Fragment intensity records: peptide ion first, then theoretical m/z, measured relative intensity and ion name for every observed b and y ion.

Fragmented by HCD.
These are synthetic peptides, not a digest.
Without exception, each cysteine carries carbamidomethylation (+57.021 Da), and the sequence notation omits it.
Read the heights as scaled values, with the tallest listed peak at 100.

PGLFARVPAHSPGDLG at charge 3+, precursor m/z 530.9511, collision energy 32
(155.081 27) b2
(189.123 18) y2
(268.166 11) b3
(321.690 5) b6++
(371.224 5) b7++
(415.234 1) b4
(419.750 1) b8++
(455.269 4) b9++
(458.225 27) y5
(486.271 1) b5
(523.798 33) b10++
(545.257 6) y6
(567.314 63) b11++
(588.810 1) y12++
(642.372 6) b6
(644.352 18) b13++
(701.865 100) b14++
(718.886 3) y14++
(741.441 11) b7
(747.397 19) y15++
(850.405 4) y9
(909.531 32) b9
(1046.589 13) b10
(1133.621 7) b11

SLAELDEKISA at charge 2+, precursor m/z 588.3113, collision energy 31
(177.087 35) y2
(201.123 100) b2
(272.160 38) b3
(290.171 3) y3
(388.213 3) y7++
(401.203 21) b4
(418.266 17) y4
(443.729 2) b8++
(452.735 1) y8++
(488.253 1) y9++
(514.287 5) b5
(547.309 17) y5
(629.314 5) b6
(662.336 31) y6
(758.357 5) b7
(775.420 35) y7
(886.452 27) b8
(904.462 20) y8
(975.499 38) y9
(999.536 14) b9
(1086.568 1) b10

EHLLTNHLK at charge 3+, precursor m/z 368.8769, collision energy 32
(147.113 38) y1
(199.132 30) y3++
(256.153 4) y4++
(260.197 33) y2
(267.109 100) b2
(306.677 7) y5++
(363.219 4) y6++
(380.193 79) b3
(397.256 35) y3
(419.761 2) y7++
(423.217 1) b7++
(479.759 2) b8++
(488.290 2) y8++
(493.277 9) b4
(511.299 22) y4
(594.325 6) b5
(612.346 47) y5
(725.430 18) y6
(838.515 2) y7

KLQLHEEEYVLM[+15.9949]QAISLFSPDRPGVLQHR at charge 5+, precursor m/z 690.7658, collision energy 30
(175.119 8) y1
(242.186 1) b2
(403.735 1) y7++
(461.582 3) b11+++
(481.786 11) y8++
(504.261 4) b8++
(510.594 22) b12+++
(553.280 10) b13+++
(576.959 20) b14+++
(585.793 16) b9++
(587.826 17) y10++
(598.332 2) y16+++
(631.342 37) y11++
(635.327 40) b10++
(643.664 2) b16+++
(691.869 96) b11++
(704.876 69) y12++
(761.418 23) y13++
(765.387 23) b12++
(804.934 100) y14++
(829.416 23) b13++
(861.476 45) y15++
(864.935 19) b14++
(878.473 5) b7
(896.995 10) y16++
(914.470 4) b23+++
(921.477 5) b15++
(1170.579 4) b9
(1269.647 4) b10
(1382.731 2) b11

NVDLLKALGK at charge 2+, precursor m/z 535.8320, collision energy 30
(147.113 7) y1
(204.134 17) y2
(214.119 36) b2
(317.218 5) y3
(329.146 22) b3
(342.208 2) b6++
(371.763 3) y7++
(388.255 18) y4
(429.276 18) y8++
(442.230 9) b4
(478.811 18) y9++
(516.350 16) y5
(555.314 2) b5
(629.434 23) y6
(742.519 19) y7
(754.446 5) b7
(857.545 100) y8
(867.530 7) b8
(924.551 2) b9
(956.614 3) y9

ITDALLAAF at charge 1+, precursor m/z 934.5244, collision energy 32
(166.086 3) y1
(215.139 8) b2
(237.123 7) y2
(330.166 26) b3
(401.203 100) b4
(514.287 56) b5
(627.371 6) b6
(698.408 4) b7

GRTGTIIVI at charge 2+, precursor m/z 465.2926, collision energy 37
(132.102 28) y1
(214.130 3) b2
(231.170 20) y2
(473.247 20) b5
(586.331 100) b6
(699.415 65) b7
(798.483 8) b8

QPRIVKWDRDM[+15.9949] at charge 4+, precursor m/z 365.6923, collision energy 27
(166.053 80) y1
(281.080 8) y2
(303.520 8) b7+++
(361.737 5) b6++
(369.647 7) y5++
(382.220 42) b3
(393.896 13) b9+++
(412.217 9) y9+++
(432.239 77) b10+++
(433.695 42) y6++
(437.181 26) y3
(444.568 41) y10+++
(454.777 10) b7++
(483.229 15) y7++
(552.208 83) y4
(647.854 7) b10++
(738.288 100) y5
(866.383 13) y6

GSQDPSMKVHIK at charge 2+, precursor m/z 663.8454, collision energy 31
(145.061 9) b2
(147.113 16) y1
(260.197 21) y2
(273.119 8) b3
(388.146 30) b4
(397.256 20) y3
(421.749 3) y7++
(470.276 64) y8++
(485.199 3) b5
(496.324 13) y4
(527.789 11) y9++
(534.251 26) b10++
(572.231 2) b6
(590.793 13) b11++
(591.819 9) y10++
(624.419 9) y5
(635.335 8) y11++
(703.272 4) b7
(755.460 6) y6
(831.367 2) b8
(842.492 12) y7
(930.435 10) b9
(939.544 100) y8
(1054.571 26) y9
(1067.494 16) b10
(1180.578 5) b11
(1182.630 1) y10